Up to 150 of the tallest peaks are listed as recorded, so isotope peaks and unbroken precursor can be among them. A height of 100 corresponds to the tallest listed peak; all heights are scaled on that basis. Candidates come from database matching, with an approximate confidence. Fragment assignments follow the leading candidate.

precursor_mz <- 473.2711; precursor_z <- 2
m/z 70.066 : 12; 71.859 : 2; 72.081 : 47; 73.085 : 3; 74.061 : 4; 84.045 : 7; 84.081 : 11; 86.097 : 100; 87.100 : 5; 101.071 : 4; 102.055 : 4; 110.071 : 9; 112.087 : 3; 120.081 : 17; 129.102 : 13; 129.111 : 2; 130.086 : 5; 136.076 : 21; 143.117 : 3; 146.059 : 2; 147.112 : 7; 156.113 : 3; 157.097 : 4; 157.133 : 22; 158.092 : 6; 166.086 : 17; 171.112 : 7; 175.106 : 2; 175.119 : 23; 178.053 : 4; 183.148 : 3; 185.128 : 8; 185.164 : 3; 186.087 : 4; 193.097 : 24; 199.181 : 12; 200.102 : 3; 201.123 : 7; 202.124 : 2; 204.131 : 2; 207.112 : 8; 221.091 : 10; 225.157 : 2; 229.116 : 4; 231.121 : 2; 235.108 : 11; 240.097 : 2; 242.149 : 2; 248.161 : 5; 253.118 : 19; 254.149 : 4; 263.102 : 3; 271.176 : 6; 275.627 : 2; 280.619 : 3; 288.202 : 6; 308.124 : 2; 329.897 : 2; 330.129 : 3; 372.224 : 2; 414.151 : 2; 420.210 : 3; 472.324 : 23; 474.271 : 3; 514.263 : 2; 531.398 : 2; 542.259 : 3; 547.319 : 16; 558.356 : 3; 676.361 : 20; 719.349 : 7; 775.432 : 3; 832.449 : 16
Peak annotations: 72.081 [Imm-V]; 73.085 [Imm-V iso1]; 74.061 [Imm-T]; 84.045 [Imm-E-H2O]; 86.097 [Imm-L/I]; 87.100 [Imm-L/I iso1]; 102.055 [Imm-E]; 112.087 [Imm-R-NH3]; 129.102 [int GV-CO]; 143.117 [a2]; 157.097 [int GV]; 158.092 [y1-NH3]; 171.112 [b2]; 175.119 [y1]; 201.123 [int VE-CO]; 202.124 [int VE-CO iso1]; 229.116 [int VE]; 271.176 [y2-NH3]; 288.202 [y2]; 372.224 [y3-NH3]; 547.319 [y5]; 676.361 [y6]; 775.432 [y7]; 832.449 [y8]
Call: LGVEGTTLR (secure, 99%)
PTMs: none
Formula: C40H72N12O14
Theoretical neutral mass: 944.5291 Da
Matched intensity: 48%
Backbone bonds with an ion: 6 of 8
Protein: Unconventional myosin-Ic (Myo1c, Q63355)
Protein's organism: Rattus norvegicus
Precursor neutral mass: 944.528 Da
Order taken from the database: G5-T7

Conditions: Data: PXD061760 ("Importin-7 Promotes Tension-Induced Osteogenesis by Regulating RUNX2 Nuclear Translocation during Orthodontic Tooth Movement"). Derived from Rattus norvegicus. Experimental condition: material: bone marrow mesenchymal stem cells (lysate); pull-down: anti-IPO7 antibody; extract: immunoprecipitate. Protease used: trypsin. Measured on Q Exactive. Fragments with a clear isotope pattern were recalculated as singly charged ions.